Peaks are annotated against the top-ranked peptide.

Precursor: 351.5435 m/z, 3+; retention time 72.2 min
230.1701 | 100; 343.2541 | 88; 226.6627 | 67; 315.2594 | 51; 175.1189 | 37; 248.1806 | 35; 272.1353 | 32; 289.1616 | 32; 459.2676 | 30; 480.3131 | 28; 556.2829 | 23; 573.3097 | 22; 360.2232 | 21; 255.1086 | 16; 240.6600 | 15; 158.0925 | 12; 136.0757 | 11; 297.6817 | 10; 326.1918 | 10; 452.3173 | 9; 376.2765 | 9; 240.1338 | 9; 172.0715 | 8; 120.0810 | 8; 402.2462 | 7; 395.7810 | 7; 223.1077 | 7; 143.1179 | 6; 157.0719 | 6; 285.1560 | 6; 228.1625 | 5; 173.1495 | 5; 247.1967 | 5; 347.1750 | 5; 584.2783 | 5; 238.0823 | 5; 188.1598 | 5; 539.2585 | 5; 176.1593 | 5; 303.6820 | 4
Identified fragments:
  175.1189 y1 +R
  289.1616 y2 +N
  402.2462 y3 +I
  459.2676 y4 +G
  573.3097 y5 +N
  343.2541 b1 +(tmt)-L
  480.3131 b2 +H
  240.6600 b2++
  297.6817 b3++ +N
  326.1918 b4++ +G
  158.0925 y1-NH3
  272.1353 y2-NH3
  556.2829 y5-NH3
  347.1750 y6-NH3++
  315.2594 a1
  452.3173 a2
  172.0715 int(NG)
  285.1560 int(NGI)
  230.1701 cleaved tag
Shortlist:
1) (tmt)-LHNGINR 99%
Modifications: a TMT 6/10/11-plex tag on the N-terminus | Elemental formula: C42[13C]4H78N15[15N]O12 | Mass error: -0.3 ppm | Share of listed intensity explained: 68% | Backbone bonds with an ion: 6 of 6 | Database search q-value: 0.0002 | Protein's organism: Homo sapiens | Stretches of unproven order: none

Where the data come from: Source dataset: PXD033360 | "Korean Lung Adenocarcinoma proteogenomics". The sample is from Homo sapiens. The digesting enzyme was trypsin. Instrument = Q Exactive; fragmentation = HCD.